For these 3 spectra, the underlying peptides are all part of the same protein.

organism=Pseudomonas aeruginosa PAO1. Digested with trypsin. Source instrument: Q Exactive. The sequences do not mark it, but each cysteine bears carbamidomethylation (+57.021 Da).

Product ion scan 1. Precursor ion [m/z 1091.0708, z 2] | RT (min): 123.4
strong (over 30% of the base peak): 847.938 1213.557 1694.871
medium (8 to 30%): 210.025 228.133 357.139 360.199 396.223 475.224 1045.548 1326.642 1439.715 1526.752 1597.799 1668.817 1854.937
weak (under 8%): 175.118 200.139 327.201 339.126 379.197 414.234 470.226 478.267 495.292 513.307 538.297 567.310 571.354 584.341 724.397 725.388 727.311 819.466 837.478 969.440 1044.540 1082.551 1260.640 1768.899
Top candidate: QVVSVAASLIPFLEHDDANR - 99%
Fragment assignments: [(1213.557, "y10"), (1597.799, "y14"), (1668.817, "y15"), (1326.642, "y11"), (1526.752, "y13"), (228.133, "b2"), (1439.715, "y12"), (1854.937, "y17"), (396.223, "b4-H2O"), (360.199, "y3"), (475.224, "y4"), (327.201, "b3"), (414.234, "b4"), (837.478, "b9-H2O"), (200.139, "a2"), (724.397, "b8-H2O"), (1082.551, "p-NH3++"), (495.292, "b5-H2O"), (567.310, "b6-NH3"), (727.311, "y6"), (175.118, "y1"), (584.341, "b6"), (725.388, "b8-NH3"), (969.440, "y8"), (513.307, "b5")]

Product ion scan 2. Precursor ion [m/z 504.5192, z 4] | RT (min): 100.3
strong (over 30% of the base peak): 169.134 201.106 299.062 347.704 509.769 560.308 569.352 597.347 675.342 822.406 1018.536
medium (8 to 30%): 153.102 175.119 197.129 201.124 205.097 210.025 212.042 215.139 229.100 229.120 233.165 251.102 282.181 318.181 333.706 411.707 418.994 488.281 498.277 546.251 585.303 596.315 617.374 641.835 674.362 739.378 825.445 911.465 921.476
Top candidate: NLRGGVPMATPVFDGAKER - 99%
Fragment assignments: [(597.347, "b6"), (509.769, "y9++"), (569.352, "a6"), (822.406, "y7"), (560.308, "y5"), (675.342, "y6"), (347.704, "b7++"), (169.134, "int(VP-CO)"), (1018.536, "y9"), (201.106, "int(PM-CO)"), (175.119, "y1"), (197.129, "int(VP)"), (921.476, "y8"), (498.277, "b5"), (825.445, "b8"), (229.100, "int(PM)"), (411.707, "y7++")]

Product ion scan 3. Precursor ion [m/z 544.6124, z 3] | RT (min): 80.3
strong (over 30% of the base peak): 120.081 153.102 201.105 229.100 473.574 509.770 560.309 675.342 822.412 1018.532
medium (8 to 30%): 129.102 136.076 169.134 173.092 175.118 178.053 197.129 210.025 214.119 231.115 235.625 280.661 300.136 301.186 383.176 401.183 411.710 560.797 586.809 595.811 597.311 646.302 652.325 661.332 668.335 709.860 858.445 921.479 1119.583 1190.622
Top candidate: GGVPMATPVFDGAKER - 99%
Fragment assignments: [(509.770, "y9++"), (1018.532, "y9"), (201.105, "int(PM-CO)"), (822.412, "y7"), (560.309, "y5"), (229.100, "int(PM)"), (675.342, "y6"), (473.574, "y13+++"), (120.081, "immonium F"), (595.811, "y11++"), (401.183, "int(PMAT)"), (661.332, "y12++"), (300.136, "int(PMA)"), (1190.622, "y11"), (169.134, "int(VP-CO)"), (280.661, "y5++"), (709.860, "y13++"), (175.118, "y1"), (411.710, "y7++"), (197.129, "int(VP)"), (597.311, "int(PMATPV)"), (1119.583, "y10"), (173.092, "int(AT)"), (214.119, "b3"), (586.809, "y11-H2O++"), (921.479, "y8"), (652.325, "y12-H2O++")]

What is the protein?
DNA-directed RNA polymerase subunit beta (rpoB, Q51561).

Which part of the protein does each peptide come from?
QVVSVAASLIPFLEHDDANR (664-683), NLRGGVPMATPVFDGAKER (1190-1208), GGVPMATPVFDGAKER (1193-1208).

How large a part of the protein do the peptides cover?
3% coverage, from 39 of 1357 residues.